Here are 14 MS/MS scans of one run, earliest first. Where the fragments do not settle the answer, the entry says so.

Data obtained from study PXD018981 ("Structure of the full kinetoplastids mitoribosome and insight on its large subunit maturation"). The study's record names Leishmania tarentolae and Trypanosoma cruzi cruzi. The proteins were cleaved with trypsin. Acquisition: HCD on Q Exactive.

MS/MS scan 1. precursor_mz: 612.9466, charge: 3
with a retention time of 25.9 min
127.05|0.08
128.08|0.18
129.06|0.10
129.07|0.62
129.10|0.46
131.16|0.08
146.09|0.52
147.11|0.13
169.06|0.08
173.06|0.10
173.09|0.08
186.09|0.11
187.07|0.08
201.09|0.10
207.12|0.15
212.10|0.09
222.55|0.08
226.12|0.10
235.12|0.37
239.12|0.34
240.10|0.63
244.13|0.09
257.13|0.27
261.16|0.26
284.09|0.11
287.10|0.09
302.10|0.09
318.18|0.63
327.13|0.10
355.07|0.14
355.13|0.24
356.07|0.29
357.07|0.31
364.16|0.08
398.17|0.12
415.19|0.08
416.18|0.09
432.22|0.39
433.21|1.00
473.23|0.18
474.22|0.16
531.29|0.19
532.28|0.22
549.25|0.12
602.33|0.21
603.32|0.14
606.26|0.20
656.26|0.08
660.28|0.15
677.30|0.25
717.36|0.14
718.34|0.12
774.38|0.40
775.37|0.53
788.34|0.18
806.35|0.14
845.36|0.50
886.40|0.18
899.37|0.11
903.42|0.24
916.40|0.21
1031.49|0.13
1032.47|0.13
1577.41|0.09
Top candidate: QQPHEGQ(+0.98)GAEGDAVNGNK (about even, 60%); or QQPHEGQGAEGDAVN(+0.98)GNK (less likely, 15%); or QQPHEGQGAEGDAVNGNK via the M+1 peak (less likely, 10%)
From protein: Uncharacterized protein (LtaPh_1405900, A0A640KBM2)
Peak assignments under the best match: [(129.07, "internal GA"), (129.10, "y1-H2O+"), (147.11, "y1+"), (169.06, "internal EG-H2O"), (173.06, "internal GD"), (173.09, "internal AE-CO"), (187.07, "internal EG"), (201.09, "internal AE"), (207.12, "internal PH-CO"), (226.12, "internal QP"), (235.12, "internal PH"), (239.12, "b2-H2O+"), (240.10, "b2-NH3+"), (244.13, "y2-NH3+"), (257.13, "b2+"), (261.16, "y2+"), (284.09, "internal EGD-H2O"), (302.10, "internal EGD"), (318.18, "y3+"), (364.16, "internal PHE"), (415.19, "y4-NH3+"), (432.22, "y4+"), (473.23, "b4-H2O+"), (474.22, "b4-NH3+"), (531.29, "y5+"), (602.33, "y6+"), (660.28, "b6-NH3+"), (677.30, "b6+"), (717.36, "y7+"), (774.38, "y8+"), (788.34, "b7-H2O+"), (806.35, "b7+"), (845.36, "b8-H2O+"), (886.40, "y9-NH3+"), (903.42, "y9+"), (916.40, "b9-H2O+"), (1031.49, "y11+")]

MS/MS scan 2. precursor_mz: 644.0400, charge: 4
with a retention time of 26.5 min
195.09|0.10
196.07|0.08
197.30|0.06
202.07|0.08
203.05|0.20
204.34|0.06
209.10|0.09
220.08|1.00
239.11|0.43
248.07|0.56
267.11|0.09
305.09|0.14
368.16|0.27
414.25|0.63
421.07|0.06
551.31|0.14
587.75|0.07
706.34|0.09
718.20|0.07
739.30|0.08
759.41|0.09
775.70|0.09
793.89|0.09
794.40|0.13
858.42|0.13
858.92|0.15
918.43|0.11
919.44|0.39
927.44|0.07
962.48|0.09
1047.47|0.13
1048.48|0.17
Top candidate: C(+57.02)SGGTDAAHESAAPERSEHAHPAAR via the M+1 peak (highly likely, 90%)
Matched intensity: 67%
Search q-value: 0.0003
Order not fixed by the main ion series: C1-S2, G4-H9, S11-E18, H19-A20, P22-R25
Peak assignments: [(209.10, "internal AH"), (220.08, "a2+"), (239.11, "internal HE-CO"), (248.07, "b2+"), (267.11, "internal HE"), (305.09, "b3+"), (414.25, "y4+"), (551.31, "y5+"), (706.34, "y13-NH3++"), (759.41, "y7+"), (775.70, "y23+++"), (793.89, "y15++"), (794.40, "y15++ isotope"), (858.42, "y16++"), (858.92, "y16++ isotope"), (918.43, "y17-NH3++")]

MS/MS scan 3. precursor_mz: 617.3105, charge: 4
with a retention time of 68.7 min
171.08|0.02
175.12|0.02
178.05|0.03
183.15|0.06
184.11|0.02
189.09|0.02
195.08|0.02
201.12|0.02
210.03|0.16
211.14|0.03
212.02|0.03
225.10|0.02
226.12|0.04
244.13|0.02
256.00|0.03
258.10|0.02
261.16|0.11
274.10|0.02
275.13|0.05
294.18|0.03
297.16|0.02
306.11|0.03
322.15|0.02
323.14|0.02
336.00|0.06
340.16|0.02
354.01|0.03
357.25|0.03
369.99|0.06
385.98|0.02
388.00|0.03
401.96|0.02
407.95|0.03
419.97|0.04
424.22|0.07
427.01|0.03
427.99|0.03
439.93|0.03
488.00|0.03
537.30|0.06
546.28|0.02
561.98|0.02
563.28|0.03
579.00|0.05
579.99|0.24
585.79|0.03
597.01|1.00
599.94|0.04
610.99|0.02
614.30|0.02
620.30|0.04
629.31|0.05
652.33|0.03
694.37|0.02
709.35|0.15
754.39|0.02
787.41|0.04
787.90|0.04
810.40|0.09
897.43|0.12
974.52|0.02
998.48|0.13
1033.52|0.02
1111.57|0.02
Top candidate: NPQHTLRGEHSPLTSTGDLYNK via the M+1 peak (almost certain, 99%)
Matched intensity: 29%
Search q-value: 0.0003
From protein: Uncharacterized protein (LtaPh_2710600, A0A640KKI3)
Order not fixed by the main ion series: N1-Q3, H4-E9, N21-K22
Peak assignments: [(184.11, "a2+"), (195.08, "b2-NH3+"), (244.13, "y2-NH3+"), (261.16, "y2+"), (274.10, "internal TGD"), (322.15, "b3-H2O+"), (323.14, "b3-NH3+"), (340.16, "b3+"), (424.22, "y3+"), (537.30, "y4+"), (585.79, "b10++"), (620.30, "b11-H2O++"), (629.31, "b11++"), (652.33, "y5+"), (709.35, "y6+"), (810.40, "y7+"), (897.43, "y8+"), (998.48, "y9+"), (1033.52, "b9+"), (1111.57, "y10+")]

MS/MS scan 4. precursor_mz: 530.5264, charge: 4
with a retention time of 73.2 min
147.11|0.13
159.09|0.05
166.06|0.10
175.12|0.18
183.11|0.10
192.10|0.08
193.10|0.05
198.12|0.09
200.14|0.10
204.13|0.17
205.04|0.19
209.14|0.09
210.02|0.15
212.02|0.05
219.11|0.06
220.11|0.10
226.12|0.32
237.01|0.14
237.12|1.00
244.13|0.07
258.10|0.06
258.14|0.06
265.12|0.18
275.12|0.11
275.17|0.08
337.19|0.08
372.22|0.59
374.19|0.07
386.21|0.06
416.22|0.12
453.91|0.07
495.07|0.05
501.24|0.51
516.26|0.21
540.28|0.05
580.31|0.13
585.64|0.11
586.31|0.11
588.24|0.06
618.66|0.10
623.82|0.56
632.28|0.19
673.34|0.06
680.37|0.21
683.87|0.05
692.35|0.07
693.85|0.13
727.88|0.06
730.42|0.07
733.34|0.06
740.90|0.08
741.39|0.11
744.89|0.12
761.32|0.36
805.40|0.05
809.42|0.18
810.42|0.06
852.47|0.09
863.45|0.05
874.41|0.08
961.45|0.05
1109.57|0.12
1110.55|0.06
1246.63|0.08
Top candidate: TYVHHNATWRPVFHPQK via the M+1 peak (almost certain, 99%)
Matched intensity: 38%
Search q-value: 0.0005
From protein: Dead/DEAH box helicase-like protein (LtaPh_0908600, A0A640KF27)
Order not fixed by the main ion series: T1-Y2, A7-R10, P11-F13
Peak assignments: [(147.11, "y1+"), (159.09, "imm. W"), (237.12, "a2+"), (258.14, "y2-NH3+"), (265.12, "b2+"), (275.17, "y2+"), (372.22, "y3+"), (374.19, "internal VHH"), (501.24, "b4+"), (585.64, "y14+++"), (618.66, "y15+++"), (683.87, "y11++"), (740.90, "y12++"), (741.39, "y12++ isotope"), (805.40, "b13++"), (809.42, "y13++"), (852.47, "y7+")]

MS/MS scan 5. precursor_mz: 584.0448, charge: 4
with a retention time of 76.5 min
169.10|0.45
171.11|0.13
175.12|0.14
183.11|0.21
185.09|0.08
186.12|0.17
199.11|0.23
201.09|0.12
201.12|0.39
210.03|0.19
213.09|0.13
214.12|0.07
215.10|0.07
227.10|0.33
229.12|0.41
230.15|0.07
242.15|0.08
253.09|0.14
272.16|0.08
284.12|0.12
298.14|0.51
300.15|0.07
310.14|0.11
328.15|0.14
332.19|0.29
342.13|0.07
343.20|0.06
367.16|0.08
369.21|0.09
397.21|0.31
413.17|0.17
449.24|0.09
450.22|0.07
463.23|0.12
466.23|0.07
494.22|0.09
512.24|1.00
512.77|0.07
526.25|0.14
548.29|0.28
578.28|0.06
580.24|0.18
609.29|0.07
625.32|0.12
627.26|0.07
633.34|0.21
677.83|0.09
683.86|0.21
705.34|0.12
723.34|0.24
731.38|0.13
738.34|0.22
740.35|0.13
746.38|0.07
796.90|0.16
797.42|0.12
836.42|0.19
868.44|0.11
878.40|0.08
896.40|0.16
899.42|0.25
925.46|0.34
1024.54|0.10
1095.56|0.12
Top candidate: IDPAEVDPETGIAVGHGRADGQK via the M+1 peak (almost certain, 99%)
Matched intensity: 57%
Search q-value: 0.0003
From protein: Ribosomal protein S9 (LtaPh_2314400, A0A640KID9)
Order not fixed by the main ion series: I1-D2, P3-A4, P8-E9, G11-I12, G17-D20, G21-K23
Peak assignments: [(201.12, "a2+"), (229.12, "b2+"), (242.15, "internal GIA"), (272.16, "internal TGI"), (284.12, "internal DPA"), (298.14, "internal PAE"), (300.15, "internal AEV"), (310.14, "internal PET-H2O"), (328.15, "internal PET"), (332.19, "y3+"), (342.13, "internal DPE"), (343.20, "internal TGIA"), (369.21, "a4+"), (397.21, "b4+"), (413.17, "internal DPAE"), (463.23, "y9++"), (512.24, "internal PAEVD"), (512.77, "y10++"), (526.25, "b5+"), (548.29, "y11++"), (609.29, "internal PAEVDP"), (625.32, "b6+"), (633.34, "y13++"), (683.86, "y14++"), (731.38, "y7+"), (740.35, "b7+"), (796.90, "y16++"), (868.44, "y8+"), (925.46, "y9+"), (1024.54, "y10+"), (1095.56, "y11+")]

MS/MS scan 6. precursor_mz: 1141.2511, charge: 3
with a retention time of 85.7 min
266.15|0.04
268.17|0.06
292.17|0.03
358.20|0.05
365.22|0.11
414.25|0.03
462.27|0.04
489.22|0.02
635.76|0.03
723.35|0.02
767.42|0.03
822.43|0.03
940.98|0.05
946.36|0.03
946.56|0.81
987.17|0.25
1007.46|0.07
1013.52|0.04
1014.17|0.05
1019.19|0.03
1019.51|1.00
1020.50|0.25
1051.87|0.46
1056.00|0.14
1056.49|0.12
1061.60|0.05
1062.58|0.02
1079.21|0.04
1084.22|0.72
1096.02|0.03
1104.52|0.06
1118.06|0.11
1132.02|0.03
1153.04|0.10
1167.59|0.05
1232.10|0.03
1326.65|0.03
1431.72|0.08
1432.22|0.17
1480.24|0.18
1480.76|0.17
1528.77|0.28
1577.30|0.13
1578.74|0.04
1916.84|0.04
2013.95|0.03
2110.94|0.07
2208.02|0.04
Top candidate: VAPPPPPMTAQVPEETYATRPEDPKVAHPAAR via the M+1 peak (highly likely, 90%)
Matched intensity: 53%
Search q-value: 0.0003
From protein: Uncharacterized protein (LtaPh_3633600, A0A640L0U1)
Order not fixed by the main ion series: V1-A2, P7-Q11, P13-E22, P24-H28, P29-R32
Peak assignments: [(266.15, "internal APP"), (268.17, "b3+"), (292.17, "internal PPP"), (365.22, "b4+"), (414.25, "y4+"), (462.27, "b5+"), (946.56, "y9+"), (1051.87, "y29+++"), (1061.60, "y10+"), (1084.22, "y30+++"), (1118.06, "y20++"), (1167.59, "y21++"), (1431.72, "y26++"), (1432.22, "y26++ isotope"), (1480.24, "y27++"), (1528.77, "y28++"), (1577.30, "y29++")]

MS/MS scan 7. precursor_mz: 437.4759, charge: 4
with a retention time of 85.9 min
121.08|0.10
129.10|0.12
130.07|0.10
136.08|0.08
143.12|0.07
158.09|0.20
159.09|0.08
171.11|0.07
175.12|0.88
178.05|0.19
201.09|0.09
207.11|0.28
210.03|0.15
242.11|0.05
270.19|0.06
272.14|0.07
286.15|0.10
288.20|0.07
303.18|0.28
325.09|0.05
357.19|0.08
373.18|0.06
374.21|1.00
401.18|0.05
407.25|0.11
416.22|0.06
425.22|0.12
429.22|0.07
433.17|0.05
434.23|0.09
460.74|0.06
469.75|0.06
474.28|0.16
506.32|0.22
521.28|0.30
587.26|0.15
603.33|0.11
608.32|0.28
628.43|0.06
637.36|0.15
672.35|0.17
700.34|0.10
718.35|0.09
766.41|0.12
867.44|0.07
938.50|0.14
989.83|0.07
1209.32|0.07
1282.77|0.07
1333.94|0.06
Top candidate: LRHVMETAAESFAQR via the M+1 peak (almost certain, 99%)
Matched intensity: 60%
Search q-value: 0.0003
From protein: Dnaj-like protein (LtaPh_3011400, A0A640KMY6)
Order not fixed by the main ion series: L1-R2, A9-E10
Peak assignments: [(158.09, "y1-NH3+"), (175.12, "y1+"), (201.09, "internal AE"), (270.19, "b2+"), (286.15, "y2-NH3+"), (303.18, "y2+"), (357.19, "y3-NH3+"), (374.21, "y3+"), (407.25, "b3+"), (425.22, "b7-H2O++"), (434.23, "b7++"), (460.74, "b8-H2O++"), (469.75, "b8++"), (506.32, "b4+"), (521.28, "y4+"), (608.32, "y5+"), (637.36, "b5+"), (766.41, "b6+"), (867.44, "b7+"), (938.50, "b8+")]

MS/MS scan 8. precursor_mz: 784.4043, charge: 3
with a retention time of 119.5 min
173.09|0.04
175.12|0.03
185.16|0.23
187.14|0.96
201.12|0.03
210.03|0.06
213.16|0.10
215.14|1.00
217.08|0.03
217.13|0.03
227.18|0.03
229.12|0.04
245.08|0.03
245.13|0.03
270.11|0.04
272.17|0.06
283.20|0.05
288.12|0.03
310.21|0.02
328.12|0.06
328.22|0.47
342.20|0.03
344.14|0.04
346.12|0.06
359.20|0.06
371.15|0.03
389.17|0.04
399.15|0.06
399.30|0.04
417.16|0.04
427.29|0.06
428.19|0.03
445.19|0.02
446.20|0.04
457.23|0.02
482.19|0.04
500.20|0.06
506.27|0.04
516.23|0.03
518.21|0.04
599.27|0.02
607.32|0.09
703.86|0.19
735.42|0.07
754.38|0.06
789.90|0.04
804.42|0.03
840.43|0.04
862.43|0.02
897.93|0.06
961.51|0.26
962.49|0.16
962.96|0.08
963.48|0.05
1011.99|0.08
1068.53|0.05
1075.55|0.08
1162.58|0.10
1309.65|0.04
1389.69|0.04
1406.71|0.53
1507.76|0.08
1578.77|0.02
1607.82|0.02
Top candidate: TLLVEDTATPFSNPEKTFSPR via the M+1 peak (almost certain, 99%)
Matched intensity: 87%
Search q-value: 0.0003
From protein: TRUD domain-containing protein (LtaPh_1112700, A0A640KAZ6)
Order not fixed by the main ion series: T1-L2, P14-E15
Peak assignments: [(173.09, "internal TA"), (175.12, "y1+"), (185.16, "internal LV-CO"), (187.14, "a2+"), (201.12, "internal VE-CO"), (213.16, "internal LV"), (215.14, "b2+"), (217.08, "internal DT"), (227.18, "internal LL"), (229.12, "internal VE"), (245.08, "internal ED"), (245.13, "y4-NH3++"), (270.11, "internal DTA-H2O"), (272.17, "y2+"), (288.12, "internal DTA"), (310.21, "b3-H2O+"), (328.12, "internal EDT-H2O"), (328.22, "b3+"), (342.20, "internal LVE"), (344.14, "internal VED"), (346.12, "internal EDT"), (359.20, "y3+"), (389.17, "internal DTAT"), (399.30, "a4+"), (417.16, "internal EDTA"), (427.29, "b4+"), (445.19, "internal VEDT"), (446.20, "internal PFSN"), (457.23, "internal LVED"), (506.27, "y4+"), (607.32, "y5+"), (703.86, "y12++"), (735.42, "y6+"), (754.38, "y13++"), (789.90, "y14++"), (840.43, "y15++"), (897.93, "y16++"), (961.51, "y8+"), (1011.99, "y18++"), (1068.53, "y19++"), (1075.55, "y9+"), (1162.58, "y10+"), (1309.65, "y11+"), (1389.69, "b13+"), (1406.71, "y12+"), (1507.76, "y13+")]

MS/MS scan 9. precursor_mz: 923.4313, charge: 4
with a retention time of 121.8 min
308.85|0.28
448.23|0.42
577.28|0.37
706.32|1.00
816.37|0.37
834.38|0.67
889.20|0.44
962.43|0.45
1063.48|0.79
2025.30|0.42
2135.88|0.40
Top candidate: SETTVGDGTNRNLAAYHLYAEAYQTQQEESWR via the M+2 peak (about even, 60%); or none of these (about even, 40%)
Peak assignments: [(448.23, "y3+"), (577.28, "y4+"), (706.32, "y5+"), (816.37, "y6-H2O+"), (834.38, "y6+"), (962.43, "y7+"), (1063.48, "y8+")]

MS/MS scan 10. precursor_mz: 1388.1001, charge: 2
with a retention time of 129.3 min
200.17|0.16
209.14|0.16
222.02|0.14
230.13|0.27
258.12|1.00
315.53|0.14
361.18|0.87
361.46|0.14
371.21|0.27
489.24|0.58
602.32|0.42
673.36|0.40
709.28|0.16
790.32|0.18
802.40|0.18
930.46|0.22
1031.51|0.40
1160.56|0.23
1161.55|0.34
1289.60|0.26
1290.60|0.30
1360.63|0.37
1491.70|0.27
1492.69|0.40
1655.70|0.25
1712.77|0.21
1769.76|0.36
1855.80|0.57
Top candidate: AWISDC(+57.02)GQSGGYMAEETQEALQGER via the M+2 peak (almost certain, 99%)
Matched intensity: 78%
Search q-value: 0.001
From protein: Peptidyl-prolyl cis-trans isomerase (LtaPh_2214200, A0A640KGD5)
Order not fixed by the main ion series: A1-W2, S4-G7, S9-Y12, G23-R25
Peak assignments: [(230.13, "a2+"), (258.12, "b2+"), (361.18, "y3+"), (371.21, "b3+"), (489.24, "y4+"), (602.32, "y5+"), (673.36, "y6+"), (790.32, "b7+"), (802.40, "y7+"), (930.46, "y8+"), (1031.51, "y9+"), (1160.56, "y10+"), (1289.60, "y11+"), (1290.60, "y11+ isotope"), (1360.63, "y12+"), (1491.70, "y13+"), (1492.69, "y13+ isotope"), (1855.80, "y17+")]

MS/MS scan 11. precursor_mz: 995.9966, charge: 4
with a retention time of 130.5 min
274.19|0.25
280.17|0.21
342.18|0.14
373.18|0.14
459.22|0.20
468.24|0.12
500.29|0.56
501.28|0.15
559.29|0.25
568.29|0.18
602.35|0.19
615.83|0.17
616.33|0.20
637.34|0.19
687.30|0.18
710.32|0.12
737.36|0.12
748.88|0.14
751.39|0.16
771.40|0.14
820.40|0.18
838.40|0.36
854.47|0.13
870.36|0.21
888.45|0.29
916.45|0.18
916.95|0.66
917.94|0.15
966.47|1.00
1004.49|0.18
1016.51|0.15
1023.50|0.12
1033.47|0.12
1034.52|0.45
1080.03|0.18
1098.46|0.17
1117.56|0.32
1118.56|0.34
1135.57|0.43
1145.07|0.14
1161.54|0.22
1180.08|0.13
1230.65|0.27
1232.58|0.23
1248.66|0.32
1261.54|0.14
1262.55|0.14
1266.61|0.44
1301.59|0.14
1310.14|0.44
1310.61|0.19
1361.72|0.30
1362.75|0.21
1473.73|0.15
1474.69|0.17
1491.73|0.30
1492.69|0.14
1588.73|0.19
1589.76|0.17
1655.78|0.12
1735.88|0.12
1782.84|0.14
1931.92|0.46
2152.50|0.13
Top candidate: LLQSHN(+0.98)GSPVTLLSGDAENIPFVDLQASADHNHPEVR via the M+2 peak (highly likely, 85%); or none of these (less likely, 15%)
Matched intensity: 58%
From protein: Uncharacterized protein (LtaPh_3549900, A0A640KU21)
Order not fixed by the main ion series: L1-G7, S14-D16, A17-E18, N19-I20, F22-V23, L25-Q26, S28-D30, H31-N32, P34-E35, V36-R37
Peak assignments: [(274.19, "y2+"), (373.18, "internal LSGD"), (459.22, "b9-H2O++"), (468.24, "b9++"), (500.29, "y4+"), (559.29, "b11-H2O++"), (568.29, "b11++"), (615.83, "b12-H2O++"), (616.33, "b12-NH3++"), (637.34, "y5+"), (737.36, "y13++"), (751.39, "b7+"), (820.40, "b8-H2O+"), (838.40, "b8+"), (888.45, "y7+"), (917.94, "y16++"), (966.47, "y17++"), (1016.51, "b10-H2O+"), (1034.52, "b10+"), (1080.03, "y19++"), (1117.56, "b11-H2O+"), (1118.56, "b11-NH3+"), (1135.57, "b11+"), (1161.54, "y10+"), (1180.08, "y21++"), (1230.65, "b12-H2O+"), (1232.58, "y11+"), (1248.66, "b12+"), (1361.72, "b13+"), (1473.73, "y13+"), (1588.73, "y14+"), (1931.92, "y17+")]

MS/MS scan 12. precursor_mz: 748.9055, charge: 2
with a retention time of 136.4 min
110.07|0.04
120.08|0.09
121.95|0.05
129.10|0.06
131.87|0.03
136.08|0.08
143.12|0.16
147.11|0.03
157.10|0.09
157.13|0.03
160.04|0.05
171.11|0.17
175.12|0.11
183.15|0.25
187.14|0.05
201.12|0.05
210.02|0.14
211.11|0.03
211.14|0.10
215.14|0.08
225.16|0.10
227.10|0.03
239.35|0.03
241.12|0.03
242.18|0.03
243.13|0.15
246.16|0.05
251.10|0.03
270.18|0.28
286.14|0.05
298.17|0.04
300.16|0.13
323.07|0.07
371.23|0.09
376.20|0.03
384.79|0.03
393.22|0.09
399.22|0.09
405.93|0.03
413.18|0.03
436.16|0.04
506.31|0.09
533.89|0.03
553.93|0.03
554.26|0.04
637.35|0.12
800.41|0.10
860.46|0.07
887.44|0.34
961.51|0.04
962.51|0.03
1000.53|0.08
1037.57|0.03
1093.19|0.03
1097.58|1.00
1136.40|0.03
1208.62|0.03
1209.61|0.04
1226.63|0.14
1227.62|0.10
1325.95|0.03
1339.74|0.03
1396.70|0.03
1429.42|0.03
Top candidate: VGIEPISYMIFAR via the M+1 peak (almost certain, 99%)
Matched intensity: 74%
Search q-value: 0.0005
From protein: Mitochondrial small ribosomal subunit Rsm22 (LtaPh_2403200, A0A640KIN5)
Order not fixed by the main ion series: V1-G2
Peak assignments: [(120.08, "imm. F"), (129.10, "a2+"), (136.08, "imm. Y"), (143.12, "internal GI-CO"), (157.10, "b2+"), (171.11, "internal GI"), (175.12, "y1+"), (183.15, "internal PI-CO"), (201.12, "internal IS"), (211.14, "internal PI"), (215.14, "internal IE-CO"), (227.10, "internal EP"), (242.18, "a3+"), (243.13, "internal IE"), (246.16, "y2+"), (251.10, "internal SY"), (270.18, "b3+"), (298.17, "internal PIS"), (300.16, "internal GIE"), (371.23, "a4+"), (376.20, "y3-NH3+"), (393.22, "y3+"), (399.22, "b4+"), (506.31, "y4+"), (637.35, "y5+"), (800.41, "y6+"), (887.44, "y7+"), (1000.53, "y8+"), (1097.58, "y9+"), (1208.62, "y10-H2O+"), (1226.63, "y10+")]

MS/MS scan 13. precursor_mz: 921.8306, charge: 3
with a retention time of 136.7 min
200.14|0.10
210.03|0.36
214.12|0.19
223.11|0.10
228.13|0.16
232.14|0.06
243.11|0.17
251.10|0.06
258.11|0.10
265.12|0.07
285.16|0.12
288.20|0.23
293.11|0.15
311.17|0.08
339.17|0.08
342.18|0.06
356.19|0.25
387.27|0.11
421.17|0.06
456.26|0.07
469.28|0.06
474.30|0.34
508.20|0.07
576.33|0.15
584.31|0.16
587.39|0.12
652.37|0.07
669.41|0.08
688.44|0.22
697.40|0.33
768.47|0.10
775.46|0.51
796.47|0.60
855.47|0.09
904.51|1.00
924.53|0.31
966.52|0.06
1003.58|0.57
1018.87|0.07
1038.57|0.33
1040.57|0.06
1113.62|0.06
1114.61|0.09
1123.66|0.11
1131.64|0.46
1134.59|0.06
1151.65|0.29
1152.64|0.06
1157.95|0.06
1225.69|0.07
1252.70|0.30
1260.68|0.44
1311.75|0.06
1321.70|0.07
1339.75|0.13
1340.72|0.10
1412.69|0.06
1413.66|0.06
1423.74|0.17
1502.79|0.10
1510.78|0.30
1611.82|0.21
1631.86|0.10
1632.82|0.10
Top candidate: ARVEQLVQNLTSYEQVESTLSVLR via the M+1 peak (almost certain, 99%)
Matched intensity: 81%
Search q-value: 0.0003
From protein: Uncharacterized protein (LtaPh_2706400, A0A640KK59)
Order not fixed by the main ion series: A1-E4, L23-R24
Peak assignments: [(200.14, "internal VQ-CO"), (223.11, "internal SY-CO"), (228.13, "internal VQ"), (243.11, "internal QN"), (251.10, "internal SY"), (258.11, "internal EQ"), (265.12, "internal YE-CO"), (288.20, "y2+"), (293.11, "internal YE"), (342.18, "internal VQN"), (356.19, "internal QNL"), (387.27, "y3+"), (421.17, "internal YEQ"), (456.26, "b4+"), (469.28, "internal QLVQ"), (474.30, "y4+"), (508.20, "internal SYEQ"), (576.33, "b10++"), (584.31, "b5+"), (587.39, "y5+"), (669.41, "a6+"), (688.44, "y6+"), (697.40, "b6+"), (768.47, "a7+"), (775.46, "y7+"), (796.47, "b7+"), (904.51, "y8+"), (924.53, "b8+"), (1003.58, "y9+"), (1038.57, "b9+"), (1113.62, "y10-H2O+"), (1114.61, "y10-NH3+"), (1123.66, "a10+"), (1131.64, "y10+"), (1151.65, "b10+"), (1252.70, "b11+"), (1260.68, "y11+"), (1423.74, "y12+"), (1502.79, "b13+"), (1510.78, "y13+"), (1611.82, "y14+")]

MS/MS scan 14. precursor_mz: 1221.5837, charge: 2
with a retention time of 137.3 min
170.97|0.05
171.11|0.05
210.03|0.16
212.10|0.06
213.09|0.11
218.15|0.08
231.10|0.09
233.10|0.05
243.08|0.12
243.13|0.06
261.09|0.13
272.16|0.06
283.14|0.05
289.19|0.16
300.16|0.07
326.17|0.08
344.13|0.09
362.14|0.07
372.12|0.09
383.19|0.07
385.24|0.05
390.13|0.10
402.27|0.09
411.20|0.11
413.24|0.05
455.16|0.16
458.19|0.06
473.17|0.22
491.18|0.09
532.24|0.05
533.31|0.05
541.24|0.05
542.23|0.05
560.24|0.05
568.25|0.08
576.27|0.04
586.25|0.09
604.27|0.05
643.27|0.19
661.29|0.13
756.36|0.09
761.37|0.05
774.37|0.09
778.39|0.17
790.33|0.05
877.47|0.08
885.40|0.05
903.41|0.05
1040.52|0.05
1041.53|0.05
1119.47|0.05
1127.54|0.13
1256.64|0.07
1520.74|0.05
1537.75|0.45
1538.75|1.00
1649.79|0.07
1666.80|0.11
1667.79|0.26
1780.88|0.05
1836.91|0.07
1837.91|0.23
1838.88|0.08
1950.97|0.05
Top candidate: EMETLGLEPNAQSYVNMMLAAK via the M+2 peak (highly likely, 90%); or EMETLGLEPN(+0.98)AQSYVNMMLAAK via the M+1 peak (less likely, 10%)
Matched intensity: 77%
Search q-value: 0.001
From protein: Mitochondrial RNA binding complex 1 subunit (LtaPh_2119400, A0A640KLW5)
Order not fixed by the main ion series: E1-M2, P9-S13, N16-M17, A21-K22
Peak assignments under the best match: [(171.11, "internal LG"), (212.10, "internal PN"), (213.09, "internal ET-H2O"), (218.15, "y2+"), (231.10, "internal ET"), (233.10, "a2+"), (243.08, "b2-H2O+"), (243.13, "internal LE"), (261.09, "b2+"), (272.16, "y3-NH3+"), (283.14, "internal PNA"), (289.19, "y3+"), (300.16, "internal GLE"), (362.14, "a3+"), (372.12, "b3-H2O+"), (385.24, "y4-NH3+"), (390.13, "b3+"), (402.27, "y4+"), (411.20, "internal PNAQ"), (413.24, "internal LGLE"), (473.17, "b4-H2O+"), (491.18, "b4+"), (533.31, "y5+"), (576.27, "a5+"), (586.25, "b5-H2O+"), (604.27, "b5+"), (643.27, "b6-H2O+"), (661.29, "b6+"), (756.36, "b7-H2O+"), (761.37, "y7-NH3+"), (774.37, "b7+"), (778.39, "y7+"), (877.47, "y8+"), (885.40, "b8-H2O+"), (903.41, "b8+"), (1040.52, "y9+"), (1041.53, "y9+ isotope"), (1537.75, "y14+"), (1538.75, "y14+ isotope"), (1666.80, "y15+"), (1667.79, "y15+ isotope"), (1836.91, "y17+"), (1837.91, "y17+ isotope")]